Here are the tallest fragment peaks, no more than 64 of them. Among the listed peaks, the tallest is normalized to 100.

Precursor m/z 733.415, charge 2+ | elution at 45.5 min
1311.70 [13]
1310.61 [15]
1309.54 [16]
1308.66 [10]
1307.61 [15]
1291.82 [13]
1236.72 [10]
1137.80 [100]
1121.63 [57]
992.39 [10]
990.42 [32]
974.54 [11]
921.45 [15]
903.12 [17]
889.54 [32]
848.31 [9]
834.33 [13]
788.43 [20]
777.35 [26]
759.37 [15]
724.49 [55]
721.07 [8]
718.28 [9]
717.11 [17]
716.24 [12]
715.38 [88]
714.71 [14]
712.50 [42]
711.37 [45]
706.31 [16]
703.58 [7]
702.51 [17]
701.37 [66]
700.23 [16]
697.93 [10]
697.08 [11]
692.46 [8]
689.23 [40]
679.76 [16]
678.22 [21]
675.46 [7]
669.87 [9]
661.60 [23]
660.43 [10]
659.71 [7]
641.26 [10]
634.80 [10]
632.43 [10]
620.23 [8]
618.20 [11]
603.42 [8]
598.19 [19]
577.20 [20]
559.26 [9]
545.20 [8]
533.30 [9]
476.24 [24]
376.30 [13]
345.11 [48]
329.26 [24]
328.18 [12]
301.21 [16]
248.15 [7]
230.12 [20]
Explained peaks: 301.21 (a1) | 328.18 (y2-NH3) | 329.26 (b1) | 345.11 (y2) | 476.24 (b2) | 545.20 (y4) | 559.26 (b3-H2O) | 577.20 (b3) | 632.43 (y5) | 660.43 (b4-H2O) | 678.22 (b4) | 689.23 (y6) | 724.49 (p-H2O 2+) | 759.37 (b5-H2O) | 777.35 (b5) | 788.43 (y7) | 834.33 (b6) | 889.54 (y8) | 921.45 (b7) | 974.54 (b8-H2O) | 990.42 (y9) | 992.39 (b8) | 1121.63 (b9) | 1137.80 (y10) | 1291.82 (b10)
Top hit: (+229.16)-VFTTVGSAEK(+42.01)R
Conf.: high
Modifications: a TMT 6/10/11-plex tag on the N-terminus and acetylation on K10
Formula: C62[13C]4H109N16[15N]O20
Calculated monoisotopic mass: 1464.8139 Da
Share of listed intensity explained: 49%
Bonds covered: 10 of 10
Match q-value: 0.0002
Measured neutral mass: 1464.815 Da

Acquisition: The biological material was derived from Homo sapiens. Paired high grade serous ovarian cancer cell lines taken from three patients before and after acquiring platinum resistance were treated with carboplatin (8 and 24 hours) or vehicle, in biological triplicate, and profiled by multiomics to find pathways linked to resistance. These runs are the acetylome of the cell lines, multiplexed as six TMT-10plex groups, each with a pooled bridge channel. Sample conditions: material: cells; health: high grade serous ovarian cancer; extract: acetyl-lysine peptide enrichment (acetylome); multiplexed conditions: cell line pairs (platinum-sensitive and resistant), carboplatin 8 h, 24 h or vehicle, plus bridge channel. The protein sample was treated with trypsin for digestion. Fragmentation was carried out by CID, with Orbitrap Fusion as the instrument. Low-resolution MS/MS; allow 0.5 m/z on fragment masses.